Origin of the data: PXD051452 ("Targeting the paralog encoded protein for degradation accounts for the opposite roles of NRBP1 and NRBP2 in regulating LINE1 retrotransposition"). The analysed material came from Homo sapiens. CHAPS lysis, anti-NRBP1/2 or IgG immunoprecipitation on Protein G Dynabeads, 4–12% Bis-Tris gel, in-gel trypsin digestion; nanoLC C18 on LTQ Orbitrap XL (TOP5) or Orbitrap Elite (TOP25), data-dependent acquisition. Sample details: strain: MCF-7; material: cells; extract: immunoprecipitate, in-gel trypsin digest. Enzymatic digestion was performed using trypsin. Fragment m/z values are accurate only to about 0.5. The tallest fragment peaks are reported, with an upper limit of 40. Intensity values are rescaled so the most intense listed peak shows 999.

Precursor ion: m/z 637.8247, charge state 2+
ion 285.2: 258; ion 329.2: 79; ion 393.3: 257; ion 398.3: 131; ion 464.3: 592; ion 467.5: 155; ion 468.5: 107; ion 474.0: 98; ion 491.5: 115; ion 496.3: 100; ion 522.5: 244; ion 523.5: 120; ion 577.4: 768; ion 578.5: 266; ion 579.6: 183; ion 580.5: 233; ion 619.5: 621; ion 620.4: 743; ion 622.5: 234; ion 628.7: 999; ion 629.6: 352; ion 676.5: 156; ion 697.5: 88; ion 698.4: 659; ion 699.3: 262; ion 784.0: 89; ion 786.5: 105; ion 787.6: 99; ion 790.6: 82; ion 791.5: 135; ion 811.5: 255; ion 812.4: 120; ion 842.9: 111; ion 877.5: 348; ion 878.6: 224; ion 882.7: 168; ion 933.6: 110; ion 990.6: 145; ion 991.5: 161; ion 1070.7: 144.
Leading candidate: [Delta:H(2)C(2)]-EELSNVLAAM[Oxidation]R
ID confidence: fairly confident, 85%
Close rivals: none found
Calculated mass: 1273.6336 Da | Cleavages seen: 7 of 10 | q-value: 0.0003 | Protein: Large ribosomal subunit protein eL36 (RPL36, Q9Y3U8) | Species: Homo sapiens | Observed mass: 1273.635 Da
Ion assignments: 628.7: precursor-H2O^2+, 577.4: y5, 698.4: b6, 464.3: y4, 877.5: y8, 578.5: y5 13C, 699.3: b6 13C, 285.2: b2, 393.3: y3, 811.5: b7, 878.6: y8 13C, 676.5: y6, 990.6: y9, 398.3: b3, 812.4: b7 13C, 790.6: y7